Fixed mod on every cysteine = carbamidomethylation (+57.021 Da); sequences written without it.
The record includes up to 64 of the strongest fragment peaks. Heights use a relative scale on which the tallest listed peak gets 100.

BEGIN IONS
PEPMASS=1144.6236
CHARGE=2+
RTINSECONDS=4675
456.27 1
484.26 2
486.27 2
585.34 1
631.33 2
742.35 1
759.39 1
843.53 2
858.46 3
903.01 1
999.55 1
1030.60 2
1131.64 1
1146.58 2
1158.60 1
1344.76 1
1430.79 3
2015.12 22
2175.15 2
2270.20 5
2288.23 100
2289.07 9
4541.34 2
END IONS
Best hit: LCPIFQVSNVTGENLDLLKK - good, 90%
Elemental formula: C102H170N26O31S; Theoretical neutral mass: 2287.2246 Da; Precursor mass error: +3.5 ppm; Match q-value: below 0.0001; Observed mass: 2287.233 Da; Residues the ladder does not order: P3-I4, S8-V10, T11-E13, N14-K20
Interpreted peaks:
- 484.26: b(4)
- 486.27: internal PIFQ
- 585.34: internal PIFQV
- 631.33: b(5)
- 759.39: b(6)
- 843.53: y(7)
- 858.46: b(7)
- 999.55: y(18)-NH3++
- 1158.60: b(10)
- 1430.79: y(13)
- 2015.12: y(18)
- 2175.15: y(19)
- 2288.23: prec

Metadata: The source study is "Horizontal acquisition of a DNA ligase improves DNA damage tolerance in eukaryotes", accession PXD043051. The specimen is from Adineta vaga. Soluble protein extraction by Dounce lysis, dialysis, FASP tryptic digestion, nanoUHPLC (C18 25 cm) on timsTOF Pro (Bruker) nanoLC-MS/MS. Sample conditions: material: whole animal soluble protein extract. Digest: trypsin. For these measurements the instrument was timsTOF Pro.